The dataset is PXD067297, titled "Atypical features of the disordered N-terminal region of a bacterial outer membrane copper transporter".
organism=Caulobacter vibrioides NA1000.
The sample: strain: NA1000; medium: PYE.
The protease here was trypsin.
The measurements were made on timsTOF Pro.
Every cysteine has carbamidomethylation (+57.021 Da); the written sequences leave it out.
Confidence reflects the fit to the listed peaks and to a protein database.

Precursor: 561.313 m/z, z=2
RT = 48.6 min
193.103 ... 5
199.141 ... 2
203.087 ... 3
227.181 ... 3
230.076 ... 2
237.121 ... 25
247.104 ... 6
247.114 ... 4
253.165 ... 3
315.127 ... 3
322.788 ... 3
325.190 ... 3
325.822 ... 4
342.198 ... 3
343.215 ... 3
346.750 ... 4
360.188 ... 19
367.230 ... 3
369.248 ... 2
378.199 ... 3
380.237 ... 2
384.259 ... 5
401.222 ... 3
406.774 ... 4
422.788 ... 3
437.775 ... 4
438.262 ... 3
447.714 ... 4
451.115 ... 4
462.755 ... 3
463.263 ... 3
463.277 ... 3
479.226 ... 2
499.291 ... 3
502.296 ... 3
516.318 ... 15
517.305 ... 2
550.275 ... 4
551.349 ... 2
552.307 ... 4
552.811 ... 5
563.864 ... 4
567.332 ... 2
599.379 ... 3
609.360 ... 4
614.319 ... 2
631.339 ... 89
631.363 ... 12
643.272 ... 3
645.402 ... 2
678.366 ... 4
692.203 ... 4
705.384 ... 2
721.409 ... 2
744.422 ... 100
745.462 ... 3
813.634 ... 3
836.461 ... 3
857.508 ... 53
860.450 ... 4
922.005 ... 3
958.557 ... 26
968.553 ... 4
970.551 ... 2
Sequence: YTLLDVIRE (very high)
Modifications: none
Formula: C51H84N12O16
Bonds covered: 6 of 8
Source protein: Probable branched-chain-amino-acid aminotransferase (CCNA_01818, A0A0H3CAD9)
Protein positions: 213-221
Measured neutral mass: 1120.611 Da
Assigned peaks: y6+ = 744.422, y5+ = 631.339, y7+ = 857.508, y8+ = 958.557, a2+ = 237.121, b3-H2O+ = 360.188, y4+ = 516.318, b2-H2O+ = 247.104, precursor-H2O++ isotope = 552.811, precursor-H2O++ = 552.307, b3+ = 378.199, y4-NH3+ = 499.291, y5-NH3+ = 614.319, b6+ = 705.384